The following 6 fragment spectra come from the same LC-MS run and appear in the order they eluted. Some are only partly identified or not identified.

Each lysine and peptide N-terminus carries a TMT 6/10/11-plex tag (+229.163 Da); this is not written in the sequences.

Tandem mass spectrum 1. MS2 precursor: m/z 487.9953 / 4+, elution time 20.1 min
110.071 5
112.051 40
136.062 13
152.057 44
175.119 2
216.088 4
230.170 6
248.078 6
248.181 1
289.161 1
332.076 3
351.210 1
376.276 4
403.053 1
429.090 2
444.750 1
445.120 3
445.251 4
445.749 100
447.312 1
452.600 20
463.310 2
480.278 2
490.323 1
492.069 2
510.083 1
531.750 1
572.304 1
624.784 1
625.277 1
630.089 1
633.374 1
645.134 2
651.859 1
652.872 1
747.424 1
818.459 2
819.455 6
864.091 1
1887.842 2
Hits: {"RDETTDDADTHSK": "40%"}
Annotated peaks:
110.071 5 imm. H
112.051 40 ?
136.062 13 ?
152.057 44 ?
175.119 2 ?
216.088 4 ?
230.170 6 intact tag
248.078 6 ?
248.181 1 ?
289.161 1 ?
332.076 3 ?
351.210 1 y4++
376.276 4 y1
403.053 1 ?
429.090 2 ?
444.750 1 ?
445.120 3 ?
445.251 4 ?
445.749 100 ?
447.312 1 ?
452.600 20 ?
463.310 2 y2
480.278 2 ?
490.323 1 ?
492.069 2 ?
510.083 1 ?
531.750 1 b7++
572.304 1 ?
624.784 1 b9++
625.277 1 ?
630.089 1 ?
633.374 1 ?
645.134 2 ?
651.859 1 ?
652.872 1 ?
747.424 1 ?
818.459 2 ?
819.455 6 ?
864.091 1 ?
1887.842 2 ?

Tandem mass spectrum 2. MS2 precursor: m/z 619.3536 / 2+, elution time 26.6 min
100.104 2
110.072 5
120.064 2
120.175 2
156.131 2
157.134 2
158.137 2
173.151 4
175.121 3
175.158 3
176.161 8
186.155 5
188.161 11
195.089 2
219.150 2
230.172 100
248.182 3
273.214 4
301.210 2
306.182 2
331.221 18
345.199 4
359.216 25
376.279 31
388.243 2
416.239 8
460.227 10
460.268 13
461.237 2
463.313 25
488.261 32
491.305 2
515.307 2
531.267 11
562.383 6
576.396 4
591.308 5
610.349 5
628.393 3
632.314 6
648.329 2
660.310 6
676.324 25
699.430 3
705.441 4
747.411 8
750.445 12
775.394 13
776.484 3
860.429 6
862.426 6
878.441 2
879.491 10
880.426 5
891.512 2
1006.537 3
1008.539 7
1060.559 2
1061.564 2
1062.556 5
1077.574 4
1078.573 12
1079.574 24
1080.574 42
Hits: {"EEMGVSK": "50%"}
Annotated peaks:
100.104 2 ?
110.072 5 ?
120.064 2 ?
120.175 2 ?
156.131 2 ?
157.134 2 ?
158.137 2 ?
173.151 4 ?
175.121 3 ?
175.158 3 ?
176.161 8 ?
186.155 5 ?
188.161 11 ?
195.089 2 ?
219.150 2 ?
230.172 100 intact tag
248.182 3 ?
273.214 4 ?
301.210 2 ?
306.182 2 ?
331.221 18 a1
345.199 4 ?
359.216 25 b1
376.279 31 y1
388.243 2 ?
416.239 8 ?
460.227 10 ?
460.268 13 a2
461.237 2 ?
463.313 25 y2
488.261 32 b2
491.305 2 ?
515.307 2 ?
531.267 11 ?
562.383 6 y3
576.396 4 ?
591.308 5 a3
610.349 5 precursor-H2O++
628.393 3 ?
632.314 6 ?
648.329 2 a4
660.310 6 ?
676.324 25 b4
699.430 3 ?
705.441 4 ?
747.411 8 ?
750.445 12 y5
775.394 13 b5
776.484 3 ?
860.429 6 ?
862.426 6 b6
878.441 2 ?
879.491 10 y6
880.426 5 ?
891.512 2 ?
1006.537 3 ?
1008.539 7 ?
1060.559 2 ?
1061.564 2 ?
1062.556 5 ?
1077.574 4 ?
1078.573 12 ?
1079.574 24 ?
1080.574 42 ?

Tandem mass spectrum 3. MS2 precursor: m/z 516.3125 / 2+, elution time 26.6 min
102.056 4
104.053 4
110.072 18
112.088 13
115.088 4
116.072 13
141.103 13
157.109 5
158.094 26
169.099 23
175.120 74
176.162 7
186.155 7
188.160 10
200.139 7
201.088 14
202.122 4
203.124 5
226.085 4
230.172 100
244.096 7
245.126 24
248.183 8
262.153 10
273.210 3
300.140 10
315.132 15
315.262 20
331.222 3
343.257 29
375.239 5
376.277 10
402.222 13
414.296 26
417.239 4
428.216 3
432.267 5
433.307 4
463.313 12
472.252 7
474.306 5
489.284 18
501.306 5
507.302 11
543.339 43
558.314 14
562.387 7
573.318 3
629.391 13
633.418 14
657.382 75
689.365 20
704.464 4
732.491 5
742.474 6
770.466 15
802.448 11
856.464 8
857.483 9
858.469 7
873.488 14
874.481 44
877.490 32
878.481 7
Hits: {"NVDVISR": "30%", "VNDVISR": "15%"}
Different peptides fit this precursor.
Annotated peaks for the first candidate:
102.056 4 ?
104.053 4 ?
110.072 18 ?
112.088 13 imm. R-NH3
115.088 4 ?
116.072 13 ?
141.103 13 ?
157.109 5 y1-H2O
158.094 26 y1-NH3
169.099 23 ?
175.120 74 y1
176.162 7 ?
186.155 7 ?
188.160 10 ?
200.139 7 ?
201.088 14 ?
202.122 4 ?
203.124 5 ?
226.085 4 ?
230.172 100 intact tag
244.096 7 ?
245.126 24 y2-NH3
248.183 8 ?
262.153 10 y2
273.210 3 ?
300.140 10 ?
315.132 15 ?
315.262 20 ?
331.222 3 ?
343.257 29 ?
375.239 5 y3
376.277 10 ?
402.222 13 ?
414.296 26 ?
417.239 4 ?
428.216 3 ?
432.267 5 ?
433.307 4 ?
463.313 12 ?
472.252 7 ?
474.306 5 y4
489.284 18 ?
501.306 5 ?
507.302 11 precursor-H2O++
543.339 43 ?
558.314 14 b3
562.387 7 ?
573.318 3 ?
629.391 13 a4
633.418 14 ?
657.382 75 b4
689.365 20 ?
704.464 4 ?
732.491 5 ?
742.474 6 a5
770.466 15 b5
802.448 11 ?
856.464 8 ?
857.483 9 ?
858.469 7 ?
873.488 14 ?
874.481 44 ?
877.490 32 ?
878.481 7 ?

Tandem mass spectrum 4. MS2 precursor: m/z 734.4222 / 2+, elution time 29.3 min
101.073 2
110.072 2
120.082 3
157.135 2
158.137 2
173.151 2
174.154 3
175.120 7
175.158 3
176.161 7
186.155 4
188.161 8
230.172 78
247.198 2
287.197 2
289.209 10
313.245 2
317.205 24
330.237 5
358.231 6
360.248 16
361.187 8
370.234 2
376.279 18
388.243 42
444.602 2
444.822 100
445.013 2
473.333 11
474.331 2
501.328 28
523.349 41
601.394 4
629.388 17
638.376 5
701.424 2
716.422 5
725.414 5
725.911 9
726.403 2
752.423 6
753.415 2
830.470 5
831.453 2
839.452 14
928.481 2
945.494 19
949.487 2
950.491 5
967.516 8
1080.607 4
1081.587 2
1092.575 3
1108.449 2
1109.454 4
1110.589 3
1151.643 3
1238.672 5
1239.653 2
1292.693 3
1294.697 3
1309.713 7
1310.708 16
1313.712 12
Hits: unidentified

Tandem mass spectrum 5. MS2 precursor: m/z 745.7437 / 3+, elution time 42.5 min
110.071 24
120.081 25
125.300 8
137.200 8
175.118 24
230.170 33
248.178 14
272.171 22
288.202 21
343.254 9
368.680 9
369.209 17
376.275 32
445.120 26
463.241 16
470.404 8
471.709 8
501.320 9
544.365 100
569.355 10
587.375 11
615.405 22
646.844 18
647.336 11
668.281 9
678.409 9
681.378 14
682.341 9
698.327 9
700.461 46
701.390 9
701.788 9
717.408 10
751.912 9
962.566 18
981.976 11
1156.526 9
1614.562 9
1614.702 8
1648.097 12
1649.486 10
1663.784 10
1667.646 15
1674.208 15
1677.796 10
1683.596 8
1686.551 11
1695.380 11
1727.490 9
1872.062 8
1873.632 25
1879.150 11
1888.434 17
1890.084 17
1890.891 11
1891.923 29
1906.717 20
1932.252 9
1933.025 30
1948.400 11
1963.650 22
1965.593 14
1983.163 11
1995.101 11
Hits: {"LIMIFDSADGAADAAPAK": "85%"}
Chemical formula: C94[13C]8H165N21[15N]2O30S
Monoisotopic mass: 2234.2023 Da
Share of listed intensity explained: 29%
Backbone bonds with an ion: 7 of 17
Order not shown by the fragments: I2-M3, F5-D6, S7-A14, P16-A17
Annotated peaks:
110.071 24 ?
120.081 25 imm. F
125.300 8 ?
137.200 8 ?
175.118 24 ?
230.170 33 intact tag
248.178 14 ?
272.171 22 ?
288.202 21 ?
343.254 9 b1
368.680 9 ?
369.209 17 ?
376.275 32 y1
445.120 26 ?
463.241 16 ?
470.404 8 ?
471.709 8 ?
501.320 9 ?
544.365 100 y3
569.355 10 ?
587.375 11 b3
615.405 22 y4
646.844 18 ?
647.336 11 ?
668.281 9 ?
678.409 9 ?
681.378 14 ?
682.341 9 ?
698.327 9 ?
700.461 46 b4
701.390 9 ?
701.788 9 ?
717.408 10 ?
751.912 9 ?
962.566 18 b6
981.976 11 ?
1156.526 9 ?
1614.562 9 ?
1614.702 8 ?
1648.097 12 ?
1649.486 10 ?
1663.784 10 ?
1667.646 15 ?
1674.208 15 ?
1677.796 10 ?
1683.596 8 ?
1686.551 11 ?
1695.380 11 ?
1727.490 9 ?
1872.062 8 ?
1873.632 25 ?
1879.150 11 ?
1888.434 17 ?
1890.084 17 ?
1890.891 11 ?
1891.923 29 ?
1906.717 20 ?
1932.252 9 ?
1933.025 30 ?
1948.400 11 ?
1963.650 22 ?
1965.593 14 ?
1983.163 11 ?
1995.101 11 ?

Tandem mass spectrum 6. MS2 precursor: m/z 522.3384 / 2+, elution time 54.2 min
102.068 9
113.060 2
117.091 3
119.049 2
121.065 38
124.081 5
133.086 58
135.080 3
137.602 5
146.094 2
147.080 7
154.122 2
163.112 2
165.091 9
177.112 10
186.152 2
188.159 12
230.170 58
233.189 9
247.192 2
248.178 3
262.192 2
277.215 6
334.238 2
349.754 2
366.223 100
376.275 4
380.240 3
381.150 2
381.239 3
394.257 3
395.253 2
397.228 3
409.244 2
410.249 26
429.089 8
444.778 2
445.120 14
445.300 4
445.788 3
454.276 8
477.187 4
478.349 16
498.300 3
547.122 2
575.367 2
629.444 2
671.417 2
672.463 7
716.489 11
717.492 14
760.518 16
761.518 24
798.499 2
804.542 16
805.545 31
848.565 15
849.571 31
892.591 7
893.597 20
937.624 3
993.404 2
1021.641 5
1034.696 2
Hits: no confident match

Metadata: A single TMT-labelled proteomics run of an Erwinia sample, apparently testing acquisition settings (Top10 HCD, isolation width 2, stepped collision energy 45, 60 min gradient). Digestion: trypsin. Fragmentation method: HCD.